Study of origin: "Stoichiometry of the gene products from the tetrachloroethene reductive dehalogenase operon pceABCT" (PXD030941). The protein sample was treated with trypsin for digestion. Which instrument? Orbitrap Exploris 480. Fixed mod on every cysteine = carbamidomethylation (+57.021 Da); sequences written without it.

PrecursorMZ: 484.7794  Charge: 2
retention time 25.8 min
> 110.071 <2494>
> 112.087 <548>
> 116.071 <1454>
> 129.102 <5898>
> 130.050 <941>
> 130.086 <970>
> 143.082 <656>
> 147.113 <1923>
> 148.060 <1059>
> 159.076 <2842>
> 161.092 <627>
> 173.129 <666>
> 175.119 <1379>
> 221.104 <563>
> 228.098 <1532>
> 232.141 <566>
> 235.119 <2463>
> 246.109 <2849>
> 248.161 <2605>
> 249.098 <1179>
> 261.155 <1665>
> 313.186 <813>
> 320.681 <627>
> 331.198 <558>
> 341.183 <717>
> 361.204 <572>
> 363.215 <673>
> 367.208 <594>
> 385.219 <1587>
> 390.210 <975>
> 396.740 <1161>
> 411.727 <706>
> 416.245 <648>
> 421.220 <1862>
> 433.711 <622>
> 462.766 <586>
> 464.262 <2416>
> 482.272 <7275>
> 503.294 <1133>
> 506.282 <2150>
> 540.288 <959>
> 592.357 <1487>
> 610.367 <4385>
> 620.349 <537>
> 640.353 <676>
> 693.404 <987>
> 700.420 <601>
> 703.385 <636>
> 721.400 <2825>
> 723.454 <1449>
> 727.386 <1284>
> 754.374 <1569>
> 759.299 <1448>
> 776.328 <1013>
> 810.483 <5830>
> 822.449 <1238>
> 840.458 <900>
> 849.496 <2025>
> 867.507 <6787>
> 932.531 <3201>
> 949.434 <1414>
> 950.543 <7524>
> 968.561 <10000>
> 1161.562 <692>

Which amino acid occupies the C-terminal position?
Lysine [K].

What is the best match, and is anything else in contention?
  TGSIKPHTK: near certain, 99%

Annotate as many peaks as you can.
  110.071 imm. H
  129.102 y(1)-H2O
  130.086 y(1)-NH3
  147.113 y(1)
  159.076 b(2)
  228.098 b(3)-H2O
  235.119 internal-PH
  246.109 b(3)
  248.161 y(2)
  341.183 b(4)-H2O
  361.204 b(7)++
  363.215 internal-KPH
  367.208 y(3)-H2O
  385.219 y(3)
  396.740 y(7)-H2O++
  411.727 b(8)++
  464.262 y(4)-H2O
  482.272 y(4)
  592.357 y(5)-H2O
  610.367 y(5)
  693.404 a(7)
  703.385 b(7)-H2O
  721.400 b(7)
  723.454 y(6)
  810.483 y(7)
  822.449 b(8)
  849.496 y(8)-H2O
  867.507 y(8)